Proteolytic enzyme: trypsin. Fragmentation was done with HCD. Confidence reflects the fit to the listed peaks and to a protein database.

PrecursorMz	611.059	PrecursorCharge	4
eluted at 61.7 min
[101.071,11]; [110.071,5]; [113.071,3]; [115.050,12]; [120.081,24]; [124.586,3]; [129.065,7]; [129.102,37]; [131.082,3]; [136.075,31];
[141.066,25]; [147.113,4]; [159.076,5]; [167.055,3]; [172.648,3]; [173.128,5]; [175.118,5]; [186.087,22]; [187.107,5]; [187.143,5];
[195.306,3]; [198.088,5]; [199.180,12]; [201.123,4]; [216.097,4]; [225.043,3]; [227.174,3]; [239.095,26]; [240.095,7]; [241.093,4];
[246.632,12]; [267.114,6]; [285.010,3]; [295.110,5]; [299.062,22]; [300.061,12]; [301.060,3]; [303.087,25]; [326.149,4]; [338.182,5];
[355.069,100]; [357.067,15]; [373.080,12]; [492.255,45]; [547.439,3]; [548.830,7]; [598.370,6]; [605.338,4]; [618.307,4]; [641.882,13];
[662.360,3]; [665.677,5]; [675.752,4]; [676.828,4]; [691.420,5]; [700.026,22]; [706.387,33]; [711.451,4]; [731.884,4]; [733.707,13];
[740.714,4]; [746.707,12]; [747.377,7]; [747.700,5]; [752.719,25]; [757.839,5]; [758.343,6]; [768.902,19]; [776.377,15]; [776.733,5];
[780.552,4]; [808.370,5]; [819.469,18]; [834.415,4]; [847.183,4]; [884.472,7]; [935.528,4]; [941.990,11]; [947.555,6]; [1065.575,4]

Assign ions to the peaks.
175.118 y_1, 492.255 y_4, 246.632 y_4^2, 605.338 y_5, 706.387 y_6, 819.469 y_7, 947.555 y_8, 884.472 y_15^2, 941.990 y_16^2, 700.026 y_18^3, 733.707 y_19^3, 752.719 y_20^3, 115.050 b_2, 186.087 b_3, 326.149 b_5-H2O, 101.071 imm Q, 120.081 imm F, 136.075 imm Y

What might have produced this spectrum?
GGAGTSQDGTSKNWFKITIPYGR (secure)

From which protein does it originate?
Nuclear RNA export factor 1 (NXF1, Q9UBU9), residues 106 to 128.

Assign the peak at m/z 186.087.
It is b_3 at m/z 186.087: the first 3 residues (GGA), charge 1+.

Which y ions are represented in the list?
y1, y4, y5, y6, y7, y8, y15, y16, y18, y19 and y20.